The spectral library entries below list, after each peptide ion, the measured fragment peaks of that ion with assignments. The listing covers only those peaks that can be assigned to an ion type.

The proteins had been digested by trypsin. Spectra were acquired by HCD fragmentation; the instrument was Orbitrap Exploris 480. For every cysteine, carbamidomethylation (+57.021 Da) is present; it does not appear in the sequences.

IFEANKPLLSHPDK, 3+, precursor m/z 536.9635
```
- x:120.080; intensity:715; ion:imm. F
- x:129.101; intensity:500; ion:y1-H2O+
- x:147.112; intensity:128; ion:y1+
- x:233.163; intensity:783; ion:a2+
- x:243.143; intensity:162; ion:internal NK
- x:249.121; intensity:129; ion:internal FE-CO
- x:261.158; intensity:210; ion:b2+
- x:262.138; intensity:71; ion:y2+
- x:277.116; intensity:178; ion:internal FE
- x:348.154; intensity:68; ion:internal FEA
- x:359.189; intensity:528; ion:y3+
- x:496.251; intensity:63; ion:y4+
- x:517.800; intensity:55; ion:y9++
- x:548.318; intensity:100; ion:internal PLLSH
- x:574.820; intensity:62; ion:y10++
- x:583.277; intensity:124; ion:y5+
- x:610.338; intensity:214; ion:y11++
- x:665.853; intensity:185; ion:b12-NH3++
- x:666.352; intensity:239; ion:y12-NH3++
- x:674.858; intensity:452; ion:y12++
- x:696.363; intensity:132; ion:y6+
- x:739.879; intensity:91; ion:y13-NH3++
- x:748.392; intensity:645; ion:y13++
- x:809.451; intensity:56; ion:y7+
- x:888.490; intensity:57; ion:y8-H2O+
- x:906.495; intensity:999; ion:y8+
- x:1034.597; intensity:75; ion:y9+
- x:1148.637; intensity:61; ion:y10+
```
Confidence in the match: near certain

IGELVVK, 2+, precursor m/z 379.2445
```
- x:129.101; intensity:47; ion:y1-H2O+
- x:130.085; intensity:57; ion:y1-NH3+
- x:143.117; intensity:50; ion:a2+
- x:147.111; intensity:121; ion:y1+
- x:171.111; intensity:129; ion:b2+
- x:187.072; intensity:30; ion:internal GE
- x:246.179; intensity:219; ion:y2+
- x:300.153; intensity:254; ion:b3+
- x:345.245; intensity:71; ion:y3+
- x:399.218; intensity:198; ion:internal GELV
- x:458.330; intensity:92; ion:y4+
- x:587.372; intensity:103; ion:y5+
- x:644.391; intensity:999; ion:y6+
```
Confidence in the match: near certain

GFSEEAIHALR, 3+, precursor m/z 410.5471
```
- x:120.080; intensity:999; ion:imm. F
- x:175.118; intensity:240; ion:y1+
- x:177.101; intensity:699; ion:a2+
- x:189.086; intensity:143; ion:internal SE-CO
- x:205.096; intensity:73; ion:b2+
- x:217.081; intensity:153; ion:internal SE
- x:248.652; intensity:99; ion:y4++
- x:288.201; intensity:87; ion:y2+
- x:359.238; intensity:123; ion:y3+
- x:396.228; intensity:103; ion:y7-H2O++
- x:417.156; intensity:98; ion:internal SEEA
- x:469.754; intensity:57; ion:y8++
- x:496.299; intensity:241; ion:y4+
- x:513.270; intensity:130; ion:y9++
- x:609.378; intensity:128; ion:y5+
- x:680.417; intensity:157; ion:y6+
- x:809.457; intensity:129; ion:y7+
```
Confidence in the match: near certain

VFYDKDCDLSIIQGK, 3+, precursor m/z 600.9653
```
- x:120.080; intensity:999; ion:imm. F
- x:129.102; intensity:402; ion:y1-H2O+
- x:136.075; intensity:290; ion:imm. Y
- x:204.133; intensity:290; ion:y2+
- x:219.148; intensity:951; ion:a2+
- x:247.144; intensity:167; ion:b2+
- x:332.192; intensity:238; ion:y3+
- x:445.276; intensity:238; ion:y4+
- x:558.355; intensity:173; ion:y5+
- x:638.820; intensity:148; ion:y11++
- x:645.387; intensity:188; ion:y6+
- x:777.877; intensity:466; ion:y13++
- x:851.411; intensity:266; ion:y14++
- x:1033.552; intensity:185; ion:y9+
- x:1148.562; intensity:170; ion:y10+
```
Confidence in the match: near certain